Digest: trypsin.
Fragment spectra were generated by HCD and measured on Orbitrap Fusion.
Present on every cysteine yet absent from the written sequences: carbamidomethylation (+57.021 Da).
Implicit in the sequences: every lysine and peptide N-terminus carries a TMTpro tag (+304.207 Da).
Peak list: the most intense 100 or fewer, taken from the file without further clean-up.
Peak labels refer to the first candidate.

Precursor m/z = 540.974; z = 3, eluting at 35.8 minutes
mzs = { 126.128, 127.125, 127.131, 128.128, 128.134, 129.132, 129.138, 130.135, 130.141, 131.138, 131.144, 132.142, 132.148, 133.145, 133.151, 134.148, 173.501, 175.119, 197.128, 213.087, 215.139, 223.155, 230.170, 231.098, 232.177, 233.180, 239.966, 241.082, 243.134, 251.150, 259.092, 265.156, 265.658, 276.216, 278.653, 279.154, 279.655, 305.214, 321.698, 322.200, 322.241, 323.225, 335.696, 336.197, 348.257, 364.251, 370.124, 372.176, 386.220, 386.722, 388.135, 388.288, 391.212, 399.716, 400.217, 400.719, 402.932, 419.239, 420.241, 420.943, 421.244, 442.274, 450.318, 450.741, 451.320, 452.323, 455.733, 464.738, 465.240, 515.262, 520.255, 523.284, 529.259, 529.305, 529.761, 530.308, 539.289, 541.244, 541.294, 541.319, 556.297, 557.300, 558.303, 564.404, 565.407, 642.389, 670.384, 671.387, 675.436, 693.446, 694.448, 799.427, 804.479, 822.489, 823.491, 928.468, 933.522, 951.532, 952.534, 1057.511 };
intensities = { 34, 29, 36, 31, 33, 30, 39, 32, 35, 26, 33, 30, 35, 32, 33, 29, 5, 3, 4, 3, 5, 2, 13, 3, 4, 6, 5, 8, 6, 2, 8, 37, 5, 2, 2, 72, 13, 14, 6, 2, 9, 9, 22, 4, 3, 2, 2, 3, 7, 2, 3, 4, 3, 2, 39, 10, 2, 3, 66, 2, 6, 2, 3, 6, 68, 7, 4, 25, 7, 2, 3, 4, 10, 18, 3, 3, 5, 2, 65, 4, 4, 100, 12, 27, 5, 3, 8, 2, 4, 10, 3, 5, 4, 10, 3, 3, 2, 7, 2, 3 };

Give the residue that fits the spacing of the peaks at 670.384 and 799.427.
The step is 129.043; glutamate (E) has residue mass 129.043 and matches it.

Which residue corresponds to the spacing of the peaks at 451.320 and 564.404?
For a gap of 113.084, the match is leucine or isoleucine (L/I), with residue mass 113.084.

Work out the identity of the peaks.
mz,ion
451.320,y1
564.404,y2
693.446,y3
822.489,y4
951.532,y5
420.241,b1
557.300,b2
279.154,b2(2+)
670.384,b3
335.696,b3(2+)
799.427,b4
400.217,b4(2+)
928.468,b5
464.738,b5(2+)
1057.511,b6
529.259,b6(2+)
675.436,y3-18
804.479,y4-18
933.522,y5-18
539.289,b2-18
391.212,b4-18(2+)
455.733,b5-18(2+)
520.255,b6-18(2+)
529.305,a2
642.389,a3
215.139,internal LE-28
223.155,internal HL-28
231.098,internal EE-28
241.082,internal EE-18
243.134,internal LE
251.150,internal HL
259.092,internal EE
370.124,internal EEE-18
372.176,internal LEE
388.135,internal EEE
305.214,whole tag
126.128,reporter
127.125,reporter
127.131,reporter
128.128,reporter
128.134,reporter
129.132,reporter
129.138,reporter
130.135,reporter
130.141,reporter
131.138,reporter
131.144,reporter
132.142,reporter
132.148,reporter
133.145,reporter
133.151,reporter
134.148,reporter
279.655,b2(2+) iso1
336.197,b3(2+) iso1
400.719,b4(2+) iso1
421.244,b1 iso1
452.323,y1 iso1
465.240,b5(2+) iso1
529.761,b6(2+) iso1
530.308,a2 iso1
558.303,b2 iso1
565.407,y2 iso1
671.387,b3 iso1
694.448,y3 iso1
823.491,y4 iso1
952.534,y5 iso1

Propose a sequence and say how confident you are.
DHLEEEIK
ID confidence: 99%

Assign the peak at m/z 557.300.
m/z 557.300 is assigned as b2, that is, the first 2 residues (DH), charge 1+.

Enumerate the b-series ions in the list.
b1, b2, b3, b4, b5 and b6.

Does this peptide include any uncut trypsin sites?
It has none.